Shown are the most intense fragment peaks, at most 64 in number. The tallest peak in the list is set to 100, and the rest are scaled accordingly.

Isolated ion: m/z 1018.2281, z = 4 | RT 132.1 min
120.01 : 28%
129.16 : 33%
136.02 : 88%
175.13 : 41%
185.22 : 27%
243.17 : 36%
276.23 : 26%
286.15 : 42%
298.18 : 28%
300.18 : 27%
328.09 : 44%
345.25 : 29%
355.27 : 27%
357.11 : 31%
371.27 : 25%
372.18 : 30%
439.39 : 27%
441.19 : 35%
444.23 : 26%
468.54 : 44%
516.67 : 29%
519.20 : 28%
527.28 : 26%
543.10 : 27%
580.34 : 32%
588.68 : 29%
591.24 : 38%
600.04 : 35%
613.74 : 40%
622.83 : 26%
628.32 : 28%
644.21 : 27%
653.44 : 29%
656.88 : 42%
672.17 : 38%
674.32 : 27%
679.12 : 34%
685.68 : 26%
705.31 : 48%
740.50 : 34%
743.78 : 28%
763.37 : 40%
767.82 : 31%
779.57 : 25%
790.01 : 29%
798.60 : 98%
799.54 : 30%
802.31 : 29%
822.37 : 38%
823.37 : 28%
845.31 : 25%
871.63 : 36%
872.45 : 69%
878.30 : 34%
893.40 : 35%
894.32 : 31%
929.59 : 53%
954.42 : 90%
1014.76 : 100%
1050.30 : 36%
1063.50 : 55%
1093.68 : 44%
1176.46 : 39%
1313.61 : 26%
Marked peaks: 175.13 = y(1) +R, 345.25 = y(3) +IG, 822.37 = y(7), 893.40 = y(8) +A, 628.32 = y(11)^2 +PQH, 656.88 = y(12)^2 +G, 798.60 = y(15)^2 +PSV, 929.59 = y(17)^2 +DF, 1014.76 = y(19)^2 +GL, 1050.30 = y(20)^2 +A, 1093.68 = y(21)^2 +S, 591.24 = b(5), 763.37 = b(7) +TA, 878.30 = b(8) +D, 1063.50 = b(10) +GQ, 1176.46 = b(11) +I, 653.44 = b(12)^2 +E, 298.18 = b(3)-H2O, 674.32 = b(6)-H2O, 120.01 = immonium F, 136.02 = immonium Y
What it could be: {"APM[Oxidation]M[Oxidation]QTADGQIEESYSISAGLDFPSVGPQHAYLNSIGR": "90%"}
Intensity explained: 40%; Observed mass: 4068.883 Da; Order not shown by the fragments: A1-Q5, T6-A7, G9-Q10, E13-I17, G20-L21, D22-F23, P24-V26, P28-H30, Y32-S35, I36-G37

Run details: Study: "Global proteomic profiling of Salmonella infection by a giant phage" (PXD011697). Organism of origin: Salmonella phage SPN3US. Sample conditions: material: cells; medium: M9CA medium with glucose. Digestion protease: trypsin. The instrument used was Orbitrap Fusion Lumos. Low-resolution MS/MS; allow 0.5 m/z on fragment masses.